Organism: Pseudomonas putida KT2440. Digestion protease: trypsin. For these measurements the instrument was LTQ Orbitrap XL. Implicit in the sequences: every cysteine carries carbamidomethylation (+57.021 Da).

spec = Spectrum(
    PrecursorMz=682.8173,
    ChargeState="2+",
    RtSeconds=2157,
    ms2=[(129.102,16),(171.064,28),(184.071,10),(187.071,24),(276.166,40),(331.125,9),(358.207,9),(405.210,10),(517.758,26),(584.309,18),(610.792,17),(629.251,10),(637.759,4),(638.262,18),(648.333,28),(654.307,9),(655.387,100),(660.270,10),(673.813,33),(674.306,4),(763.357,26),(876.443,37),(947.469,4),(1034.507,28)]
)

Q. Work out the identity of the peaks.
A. 276.166 -> y2 +TR, 405.210 -> y3 +Q(deam), 648.333 -> y5 +KD, 763.357 -> y6 +D, 876.443 -> y7 +L, 1034.507 -> y9 +SA, 517.758 -> y9²⁺, 610.792 -> y11²⁺ +GE, 654.307 -> y12²⁺ +S, 331.125 -> b4, 184.071 -> b3-H2O, 673.813 -> p-H2O²⁺, 674.306 -> p-NH3²⁺, 187.071 -> internal GE

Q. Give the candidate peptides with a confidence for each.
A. GSGESALDKDQ(deam)TR
Confidence in the match: confident

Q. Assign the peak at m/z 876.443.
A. The annotation at m/z 876.443 is y7, which stands for the last 7 residues (LDKDQTR), charge 1+.